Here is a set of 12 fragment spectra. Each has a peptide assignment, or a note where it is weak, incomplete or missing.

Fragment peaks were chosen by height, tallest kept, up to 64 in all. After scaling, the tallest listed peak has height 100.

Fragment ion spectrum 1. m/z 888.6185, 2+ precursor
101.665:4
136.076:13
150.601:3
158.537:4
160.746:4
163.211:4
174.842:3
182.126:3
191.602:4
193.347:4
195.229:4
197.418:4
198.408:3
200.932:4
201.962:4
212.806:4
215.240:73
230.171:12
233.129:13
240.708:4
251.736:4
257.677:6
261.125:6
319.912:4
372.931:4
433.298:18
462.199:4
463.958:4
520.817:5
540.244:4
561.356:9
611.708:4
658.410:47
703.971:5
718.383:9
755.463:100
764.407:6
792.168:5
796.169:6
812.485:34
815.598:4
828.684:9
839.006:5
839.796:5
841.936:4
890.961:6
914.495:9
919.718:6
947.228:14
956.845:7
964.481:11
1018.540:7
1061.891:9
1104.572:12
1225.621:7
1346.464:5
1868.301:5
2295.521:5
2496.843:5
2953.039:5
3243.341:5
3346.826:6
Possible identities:
* (tmt)-LLLLLLLSLLPVAR (confidence 0.35)
* none of these (confidence 0.65)
Peak assignments: tag ion = 230.171; y7 = 755.463

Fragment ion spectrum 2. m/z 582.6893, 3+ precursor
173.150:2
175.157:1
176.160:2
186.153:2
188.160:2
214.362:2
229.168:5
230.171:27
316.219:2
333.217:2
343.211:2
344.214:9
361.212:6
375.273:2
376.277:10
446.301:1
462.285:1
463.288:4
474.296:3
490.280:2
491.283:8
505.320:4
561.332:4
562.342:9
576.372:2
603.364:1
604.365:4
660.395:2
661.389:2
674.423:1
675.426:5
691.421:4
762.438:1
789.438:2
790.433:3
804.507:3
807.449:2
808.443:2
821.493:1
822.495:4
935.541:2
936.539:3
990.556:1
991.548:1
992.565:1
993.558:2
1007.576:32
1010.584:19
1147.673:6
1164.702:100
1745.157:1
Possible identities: unassigned

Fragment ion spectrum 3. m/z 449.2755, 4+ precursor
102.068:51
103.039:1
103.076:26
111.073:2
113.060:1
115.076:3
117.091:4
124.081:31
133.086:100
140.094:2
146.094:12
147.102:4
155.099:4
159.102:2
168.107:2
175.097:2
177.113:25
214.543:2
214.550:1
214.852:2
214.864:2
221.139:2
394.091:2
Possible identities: no confident match

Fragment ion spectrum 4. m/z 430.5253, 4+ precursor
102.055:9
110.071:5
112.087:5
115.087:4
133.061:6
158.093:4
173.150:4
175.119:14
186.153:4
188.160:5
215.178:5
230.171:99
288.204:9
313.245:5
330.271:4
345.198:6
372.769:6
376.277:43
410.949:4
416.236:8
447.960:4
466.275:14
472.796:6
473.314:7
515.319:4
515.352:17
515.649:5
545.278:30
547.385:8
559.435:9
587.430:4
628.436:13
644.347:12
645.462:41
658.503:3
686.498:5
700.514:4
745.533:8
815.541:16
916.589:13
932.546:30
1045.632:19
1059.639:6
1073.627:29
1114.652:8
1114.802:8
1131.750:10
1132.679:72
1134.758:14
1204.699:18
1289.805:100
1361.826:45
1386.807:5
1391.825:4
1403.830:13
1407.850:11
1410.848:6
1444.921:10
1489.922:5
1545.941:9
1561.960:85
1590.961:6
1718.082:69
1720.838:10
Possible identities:
* (tmt)-K(tmt)VEEELRK(tmt) with an M+1 precursor (confidence 0.90)
Matched intensity: 36%
Residues whose order the peaks leave open: L6-R7
Peak assignments: Imm-E = 102.055; Imm-R-NH3 = 112.087; tag ion = 230.171; y1 = 376.277; b4^2 = 472.796; y2-NH3 = 515.352; a1 = 559.435; b1 = 587.430; y3-NH3 = 628.436; y3 = 645.462; a2 = 658.503; b2 = 686.498; b3 = 815.541; a5 = 1045.632; b5 = 1073.627; precursor = 1718.082

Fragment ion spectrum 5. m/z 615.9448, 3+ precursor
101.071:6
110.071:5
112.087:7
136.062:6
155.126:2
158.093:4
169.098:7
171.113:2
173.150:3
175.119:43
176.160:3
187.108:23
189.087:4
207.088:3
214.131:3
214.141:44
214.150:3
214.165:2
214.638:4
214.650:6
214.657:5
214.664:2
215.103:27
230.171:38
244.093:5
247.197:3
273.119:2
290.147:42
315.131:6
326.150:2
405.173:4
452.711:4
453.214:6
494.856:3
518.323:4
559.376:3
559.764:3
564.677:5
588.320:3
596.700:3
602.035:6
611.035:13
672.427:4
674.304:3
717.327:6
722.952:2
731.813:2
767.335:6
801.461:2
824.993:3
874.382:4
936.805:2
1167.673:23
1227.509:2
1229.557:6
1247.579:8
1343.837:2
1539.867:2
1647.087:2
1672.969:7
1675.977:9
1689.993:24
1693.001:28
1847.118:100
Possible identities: unassigned

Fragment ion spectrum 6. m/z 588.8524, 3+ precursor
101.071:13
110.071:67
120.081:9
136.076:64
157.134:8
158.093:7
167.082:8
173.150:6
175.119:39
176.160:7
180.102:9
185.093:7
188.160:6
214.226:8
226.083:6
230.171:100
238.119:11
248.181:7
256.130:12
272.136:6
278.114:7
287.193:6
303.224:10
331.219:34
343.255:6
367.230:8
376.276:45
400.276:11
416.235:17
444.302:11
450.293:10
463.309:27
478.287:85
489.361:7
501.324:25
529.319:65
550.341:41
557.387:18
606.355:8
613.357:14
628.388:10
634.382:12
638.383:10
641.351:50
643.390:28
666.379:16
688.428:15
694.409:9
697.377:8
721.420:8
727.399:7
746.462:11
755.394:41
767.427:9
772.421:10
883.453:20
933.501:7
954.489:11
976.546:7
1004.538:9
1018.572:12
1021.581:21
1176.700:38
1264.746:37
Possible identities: none found

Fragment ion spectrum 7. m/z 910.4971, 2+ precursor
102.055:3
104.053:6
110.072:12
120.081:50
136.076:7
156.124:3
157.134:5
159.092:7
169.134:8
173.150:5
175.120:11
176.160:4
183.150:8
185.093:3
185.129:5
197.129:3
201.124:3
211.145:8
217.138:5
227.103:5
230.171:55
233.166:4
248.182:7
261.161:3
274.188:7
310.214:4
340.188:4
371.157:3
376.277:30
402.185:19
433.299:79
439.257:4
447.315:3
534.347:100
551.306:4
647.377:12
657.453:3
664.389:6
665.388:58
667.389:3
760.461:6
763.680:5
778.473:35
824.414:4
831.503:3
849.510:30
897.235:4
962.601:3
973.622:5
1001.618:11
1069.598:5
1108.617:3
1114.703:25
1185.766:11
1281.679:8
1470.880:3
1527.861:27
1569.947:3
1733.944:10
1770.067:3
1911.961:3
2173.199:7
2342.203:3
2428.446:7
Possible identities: none found

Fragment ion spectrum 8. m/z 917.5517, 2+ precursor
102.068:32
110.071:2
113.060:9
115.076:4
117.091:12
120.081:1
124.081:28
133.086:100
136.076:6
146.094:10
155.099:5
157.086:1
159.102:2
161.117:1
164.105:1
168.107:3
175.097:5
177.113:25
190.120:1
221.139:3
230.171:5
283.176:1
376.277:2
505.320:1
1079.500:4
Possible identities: no reliable match

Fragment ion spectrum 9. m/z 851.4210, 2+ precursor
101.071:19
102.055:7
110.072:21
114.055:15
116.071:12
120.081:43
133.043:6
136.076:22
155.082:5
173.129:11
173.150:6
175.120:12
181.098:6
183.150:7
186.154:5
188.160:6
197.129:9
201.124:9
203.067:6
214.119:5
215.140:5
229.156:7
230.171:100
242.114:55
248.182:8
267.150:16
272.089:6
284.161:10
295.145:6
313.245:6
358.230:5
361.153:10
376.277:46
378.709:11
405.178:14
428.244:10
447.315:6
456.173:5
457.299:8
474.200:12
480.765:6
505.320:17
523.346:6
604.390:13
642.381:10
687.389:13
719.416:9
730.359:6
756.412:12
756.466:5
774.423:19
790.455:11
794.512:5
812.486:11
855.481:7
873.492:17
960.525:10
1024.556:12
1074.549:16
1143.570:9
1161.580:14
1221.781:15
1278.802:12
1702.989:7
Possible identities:
* (ac)-M(ox)GVQGFQDYIEK(tmt) (confidence 0.45)
* none of these (confidence 0.55)
Peak assignments: Imm-Q = 101.071; Imm-E = 102.055; Imm-F = 120.081; Imm-Y = 136.076; tag ion = 230.171; y1 = 376.277; b4 = 474.200; y2 = 505.320; y6 = 1024.556

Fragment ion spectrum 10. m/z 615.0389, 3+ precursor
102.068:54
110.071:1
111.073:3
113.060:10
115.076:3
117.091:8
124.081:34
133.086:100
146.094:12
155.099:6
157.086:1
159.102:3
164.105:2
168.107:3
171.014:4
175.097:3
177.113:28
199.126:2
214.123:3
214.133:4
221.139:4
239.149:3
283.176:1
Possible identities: no peptide assigned

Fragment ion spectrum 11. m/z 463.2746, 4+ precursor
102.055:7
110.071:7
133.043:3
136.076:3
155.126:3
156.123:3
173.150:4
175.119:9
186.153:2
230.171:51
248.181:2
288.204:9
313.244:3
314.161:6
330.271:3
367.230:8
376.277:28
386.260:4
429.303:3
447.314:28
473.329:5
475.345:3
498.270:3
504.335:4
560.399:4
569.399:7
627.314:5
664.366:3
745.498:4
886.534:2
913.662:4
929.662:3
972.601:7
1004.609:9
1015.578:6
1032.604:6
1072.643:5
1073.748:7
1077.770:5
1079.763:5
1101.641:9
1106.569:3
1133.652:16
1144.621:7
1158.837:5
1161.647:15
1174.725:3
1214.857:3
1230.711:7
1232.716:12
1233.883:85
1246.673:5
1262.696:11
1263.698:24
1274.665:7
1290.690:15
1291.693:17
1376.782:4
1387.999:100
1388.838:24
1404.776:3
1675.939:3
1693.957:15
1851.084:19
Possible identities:
* (tmt)-RK(tmt)C(cam)EEEIAK(tmt) (confidence 0.90)
Matched intensity: 33%
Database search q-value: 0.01
Residues whose order the peaks leave open: R1-E4
Peak assignments: Imm-E = 102.055; Imm-C(cam) = 133.043; tag ion = 230.171; y1 = 376.277; y2-H2O = 429.303; y2 = 447.314; y3 = 560.399; b3-NH3 = 886.534; a4 = 1004.609; b4-NH3 = 1015.578; b4 = 1032.604; a5 = 1133.652; b5-NH3 = 1144.621; b5 = 1161.647; a6 = 1262.696; b6 = 1290.690; b6 13C = 1291.693

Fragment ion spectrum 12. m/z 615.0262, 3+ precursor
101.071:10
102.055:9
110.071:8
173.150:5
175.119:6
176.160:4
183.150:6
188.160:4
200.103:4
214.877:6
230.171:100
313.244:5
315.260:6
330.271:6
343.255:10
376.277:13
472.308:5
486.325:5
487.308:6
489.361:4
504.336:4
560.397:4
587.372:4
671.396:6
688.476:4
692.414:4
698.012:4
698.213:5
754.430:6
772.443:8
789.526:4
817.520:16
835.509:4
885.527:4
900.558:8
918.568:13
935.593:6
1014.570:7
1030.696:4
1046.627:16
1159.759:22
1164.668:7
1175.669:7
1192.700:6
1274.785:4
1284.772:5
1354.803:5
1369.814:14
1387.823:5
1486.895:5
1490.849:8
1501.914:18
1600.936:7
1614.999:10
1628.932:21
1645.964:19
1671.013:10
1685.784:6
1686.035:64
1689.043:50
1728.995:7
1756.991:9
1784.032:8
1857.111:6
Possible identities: no confident match

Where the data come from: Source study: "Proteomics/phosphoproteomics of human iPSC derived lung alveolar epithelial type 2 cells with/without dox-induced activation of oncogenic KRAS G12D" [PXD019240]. The sample is from Homo sapiens. Human iPSC-derived alveolar epithelial type 2 cells (iAEC2s) engineered with a doxycycline-inducible oncogenic KRAS G12D cassette were used to model the earliest events of lung adenocarcinoma initiation. Dox-exposed and vehicle-exposed cells were compared by TMT-labelled deep proteomics and phosphoproteomics; all eight samples were pooled in one TMT set, so every run holds both conditions. Digest: trypsin. The instrument used was Q Exactive HF-X. Charge deconvolution was applied to those fragments whose charge was readable.